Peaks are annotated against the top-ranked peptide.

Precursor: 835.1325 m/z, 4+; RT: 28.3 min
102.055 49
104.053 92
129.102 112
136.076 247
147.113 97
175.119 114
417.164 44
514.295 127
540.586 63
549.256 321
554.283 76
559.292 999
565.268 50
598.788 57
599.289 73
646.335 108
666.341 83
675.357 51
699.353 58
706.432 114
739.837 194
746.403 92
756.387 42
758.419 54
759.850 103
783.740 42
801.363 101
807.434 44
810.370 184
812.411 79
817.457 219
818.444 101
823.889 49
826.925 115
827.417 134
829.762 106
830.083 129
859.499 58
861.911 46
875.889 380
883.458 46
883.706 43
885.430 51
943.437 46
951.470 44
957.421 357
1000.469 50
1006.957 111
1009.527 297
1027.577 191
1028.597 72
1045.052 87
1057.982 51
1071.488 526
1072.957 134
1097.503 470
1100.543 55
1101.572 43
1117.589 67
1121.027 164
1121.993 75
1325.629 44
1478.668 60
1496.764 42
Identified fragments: y1 = 147.113; y7 = 756.387; y8 = 885.430; y10 = 1097.503; y10++ = 549.256; y11++ = 598.788; y12 = 1325.629; b8 = 1000.469; b9++ = 565.268; b12++ = 759.850; b13++ = 810.370; b13+++ = 540.586; b14++ = 875.889; b15++ = 957.421; b16++ = 1006.957; b17++ = 1071.488; b18++ = 1121.027; y1-H2O = 129.102; b13-H2O++ = 801.363; Imm-E = 102.055; Imm-M = 104.053; Imm-Y = 136.076; y11++ M+1 = 599.289
Putative IDs:
1. RDENDRLTEPYETMYVEVPDEHANGVMK [90%]
Modified residues: none | Cleavages seen: 12 of 27 | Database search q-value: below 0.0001 | Protein: Large ribosomal subunit assembly factor BipA (bipA, B2UQ24) | Residues: 395-422 | Taxon: Akkermansia muciniphila | Measured neutral mass: 3336.501 Da | Order taken from the database: R1-T8, P10-E12, P19-D20, H22-M27
Probable second peptide in the scan: TDAEAPHRPSTWEPALASAAEAVK, charge 3, m/z 835.75; its peaks: b4 = 417.164; y8 = 746.403; y11 = 1027.577; b13 = 1478.668

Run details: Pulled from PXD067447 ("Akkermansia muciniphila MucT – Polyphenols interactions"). Sample organism: Akkermansia muciniphila ATCC BAA-835. Conditions of this sample: strain: MucT (ATCC BAA-835); material: cells; medium: basal medium; treatment: vehicle control; time: 12 h. Protease: trypsin. The instrument was Orbitrap Exploris 480, and the fragmentation method was HCD.